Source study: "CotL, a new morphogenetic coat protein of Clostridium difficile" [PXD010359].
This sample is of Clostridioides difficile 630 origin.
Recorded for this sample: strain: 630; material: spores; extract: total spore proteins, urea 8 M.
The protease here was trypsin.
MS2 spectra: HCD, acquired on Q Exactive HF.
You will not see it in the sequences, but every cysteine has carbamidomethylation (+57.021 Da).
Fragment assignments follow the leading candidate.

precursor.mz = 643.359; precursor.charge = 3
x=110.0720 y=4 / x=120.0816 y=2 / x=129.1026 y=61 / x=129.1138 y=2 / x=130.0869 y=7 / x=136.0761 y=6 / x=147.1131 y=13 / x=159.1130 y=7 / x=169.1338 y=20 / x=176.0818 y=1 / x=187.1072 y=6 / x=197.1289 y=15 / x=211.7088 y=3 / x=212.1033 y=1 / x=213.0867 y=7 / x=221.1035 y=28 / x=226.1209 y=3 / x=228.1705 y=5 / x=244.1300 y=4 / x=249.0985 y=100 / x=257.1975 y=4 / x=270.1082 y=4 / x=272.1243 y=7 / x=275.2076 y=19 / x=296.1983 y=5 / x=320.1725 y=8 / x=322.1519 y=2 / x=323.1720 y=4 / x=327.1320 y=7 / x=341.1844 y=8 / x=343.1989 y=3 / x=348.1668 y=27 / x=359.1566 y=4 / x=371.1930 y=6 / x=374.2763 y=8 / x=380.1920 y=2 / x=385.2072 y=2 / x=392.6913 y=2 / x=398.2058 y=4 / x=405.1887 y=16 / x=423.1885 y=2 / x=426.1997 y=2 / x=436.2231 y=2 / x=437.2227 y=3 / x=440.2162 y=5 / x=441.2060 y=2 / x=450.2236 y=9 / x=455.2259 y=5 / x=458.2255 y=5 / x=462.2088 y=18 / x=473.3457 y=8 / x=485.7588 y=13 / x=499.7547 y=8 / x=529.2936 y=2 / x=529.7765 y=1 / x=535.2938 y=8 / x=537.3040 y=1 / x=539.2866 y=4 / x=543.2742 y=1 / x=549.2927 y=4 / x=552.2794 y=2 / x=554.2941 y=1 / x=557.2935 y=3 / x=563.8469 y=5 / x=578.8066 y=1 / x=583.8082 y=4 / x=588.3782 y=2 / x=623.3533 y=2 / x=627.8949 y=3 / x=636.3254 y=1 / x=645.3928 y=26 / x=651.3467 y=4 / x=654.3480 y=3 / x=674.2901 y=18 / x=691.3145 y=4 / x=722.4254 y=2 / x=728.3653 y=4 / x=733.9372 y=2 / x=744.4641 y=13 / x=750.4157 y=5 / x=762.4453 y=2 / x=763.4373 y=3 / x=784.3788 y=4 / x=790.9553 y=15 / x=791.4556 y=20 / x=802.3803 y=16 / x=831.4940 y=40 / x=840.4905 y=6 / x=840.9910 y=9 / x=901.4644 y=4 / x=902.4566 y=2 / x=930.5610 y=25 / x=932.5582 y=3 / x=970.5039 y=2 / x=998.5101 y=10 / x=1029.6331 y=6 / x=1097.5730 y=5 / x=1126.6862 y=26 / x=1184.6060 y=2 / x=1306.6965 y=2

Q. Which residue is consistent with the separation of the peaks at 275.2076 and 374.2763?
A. Peak-to-peak difference 99.0687; matches valine (V), residue mass 99.0684.

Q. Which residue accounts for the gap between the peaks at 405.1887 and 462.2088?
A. Observed difference: 57.0201. Matching residue: glycine (G). Residue mass: 57.0215.

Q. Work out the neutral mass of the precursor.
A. 1927.055 Da, calculated as (m/z − 1.00728) × 3.

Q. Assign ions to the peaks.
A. imm. H (110.07); y1-H2O (129.10); y1-NH3 (130.09); y1 (147.11); int VS-CO (159.11); int PV-CO (169.13); int VS (187.11); int PV (197.13); int GGP (212.10); int PD (213.09); a2 (221.10); int VK (228.17); int DK (244.13); b2 (249.10); y2-H2O (257.20); int GPD (270.11); int VGD (272.12); y2 (275.21); int PVV (296.20); a3 (320.17); int GGPD (327.13); int PDK (341.18); int VSVG (343.20); b3 (348.17); int SVGD (359.16); int VGDV (371.19); y3 (374.28); b8-H2O++ (392.69); int GPDK (398.21); b4 (405.19); b9++ (450.22); b5 (462.21); y4 (473.35); b10++ (499.75); int PDKPV (537.30); b11++ (549.29); y11++ (563.85); b12-H2O++ (583.81); y5 (588.38); y12++ (627.89); y6 (645.39); b7 (674.29); b15++ (728.37); y14++ (733.94); y7 (744.46); y15++ (762.45); b8-H2O (784.38); y16++ (790.96); y16++ 13C (791.46); b8 (802.38); y8 (831.49); y17++ (840.49); y17++ 13C (840.99); y9 (930.56); b10 (998.51); y10 (1029.63); b11 (1097.57); y11 (1126.69); b12 (1184.61)

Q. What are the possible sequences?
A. (pyro)-QHVGGPDKPVVSVGDVVKK (confidence 0.99)

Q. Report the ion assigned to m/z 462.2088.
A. Ion: b5. m/z: 462.2088. Corresponds to the first 5 residues (QHVGG), charge 1+.